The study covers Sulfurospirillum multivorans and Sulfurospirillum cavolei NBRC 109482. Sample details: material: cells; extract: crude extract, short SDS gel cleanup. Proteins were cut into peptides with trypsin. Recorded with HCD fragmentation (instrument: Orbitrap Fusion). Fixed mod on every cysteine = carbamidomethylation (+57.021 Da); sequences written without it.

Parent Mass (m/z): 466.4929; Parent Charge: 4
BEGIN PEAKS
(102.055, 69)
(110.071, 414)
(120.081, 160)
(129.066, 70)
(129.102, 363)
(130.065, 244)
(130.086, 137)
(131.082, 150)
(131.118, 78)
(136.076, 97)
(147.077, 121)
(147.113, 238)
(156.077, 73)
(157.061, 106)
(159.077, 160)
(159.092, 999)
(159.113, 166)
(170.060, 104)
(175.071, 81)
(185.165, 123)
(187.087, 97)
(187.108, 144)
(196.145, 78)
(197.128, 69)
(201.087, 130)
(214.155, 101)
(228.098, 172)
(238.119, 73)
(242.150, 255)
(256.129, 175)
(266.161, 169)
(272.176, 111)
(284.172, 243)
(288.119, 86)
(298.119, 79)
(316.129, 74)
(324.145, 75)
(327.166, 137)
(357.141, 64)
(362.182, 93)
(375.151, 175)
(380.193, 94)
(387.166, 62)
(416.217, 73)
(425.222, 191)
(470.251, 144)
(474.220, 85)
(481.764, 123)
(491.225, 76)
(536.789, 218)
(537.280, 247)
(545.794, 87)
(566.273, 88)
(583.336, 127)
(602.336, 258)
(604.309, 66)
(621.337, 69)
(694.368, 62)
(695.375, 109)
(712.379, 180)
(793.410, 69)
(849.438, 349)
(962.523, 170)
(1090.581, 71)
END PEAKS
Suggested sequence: VSSAEWLQIHELWHK
Probability correct: 0.99
Runners-up: none close
Formula: C87H127N23O23
Calculated mass: 1861.9475 Da
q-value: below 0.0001
Peak assignments:
102.055	imm E
110.071	imm H
129.102	y1-H2O
130.086	y1-NH3
131.082	internal SA-CO
147.077	internal SS-CO
147.113	y1
157.061	internal SS-H2O
159.077	internal SA
159.092	imm W
159.113	a2
175.071	internal SS
187.108	b2
201.087	internal AE
214.155	internal LQ-CO
242.150	internal LQ
256.129	b3-H2O
266.161	y2-H2O
284.172	y2
288.119	internal SAE
298.119	internal EW-H2O
316.129	internal EW
324.145	internal WH
327.166	b4-H2O
362.182	internal IHE-H2O
375.151	internal SSAE
380.193	internal IHE
387.166	internal AEW
416.217	y6-H2O(2+)
425.222	y6(2+)
470.251	y3
474.220	b5
481.764	y7(2+)
536.789	y8-H2O(2+)
537.280	y8-NH3(2+)
545.794	y8(2+)
566.273	internal HELW
583.336	y4
602.336	y9(2+)
694.368	y5-H2O
695.375	y10(2+)
712.379	y5
849.438	y6
962.523	y7
1090.581	y8